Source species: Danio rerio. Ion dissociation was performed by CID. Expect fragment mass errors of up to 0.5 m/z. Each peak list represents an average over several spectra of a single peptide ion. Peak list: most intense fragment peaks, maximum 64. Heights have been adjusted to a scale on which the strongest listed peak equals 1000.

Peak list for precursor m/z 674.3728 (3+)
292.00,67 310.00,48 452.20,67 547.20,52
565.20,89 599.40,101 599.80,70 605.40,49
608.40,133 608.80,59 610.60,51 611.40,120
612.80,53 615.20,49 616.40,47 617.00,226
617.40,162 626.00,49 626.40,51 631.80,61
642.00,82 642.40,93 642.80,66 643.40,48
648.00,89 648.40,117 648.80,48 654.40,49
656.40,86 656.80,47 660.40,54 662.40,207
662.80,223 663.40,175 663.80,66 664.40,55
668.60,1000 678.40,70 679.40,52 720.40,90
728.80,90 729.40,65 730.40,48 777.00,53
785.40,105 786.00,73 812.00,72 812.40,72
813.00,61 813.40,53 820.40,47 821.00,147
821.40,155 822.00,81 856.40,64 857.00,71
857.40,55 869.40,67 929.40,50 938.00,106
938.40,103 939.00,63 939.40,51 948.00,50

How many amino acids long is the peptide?
19 residues in total.

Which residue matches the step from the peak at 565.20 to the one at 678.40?
Observed 113.20, residue mass 113.08, matched to leucine or isoleucine (L/I).

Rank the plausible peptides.
GDHAALLKPLANTHANIHK (secure)

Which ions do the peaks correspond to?
820.40: y(7), 608.40: y(11) 2+, 728.80: y(13) 2+, 785.40: y(14) 2+, 821.40: y(15) 2+, 617.40: y(17) 3+, 310.00: b(3), 565.20: b(6), 678.40: b(7), 938.00: b(18) 2+, 599.40: y(11)-H2O 2+, 668.60: precursor-H2O 3+

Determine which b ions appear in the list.
b3, b6, b7 and b18.

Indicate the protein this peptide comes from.
Myoglobin (mb, Q6VN46), residues 76 to 94.

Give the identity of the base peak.
m/z 668.60 = precursor-H2O 3+; the whole peptide after loss of water.

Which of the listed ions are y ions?
y7, y11, y13, y14, y15 and y17.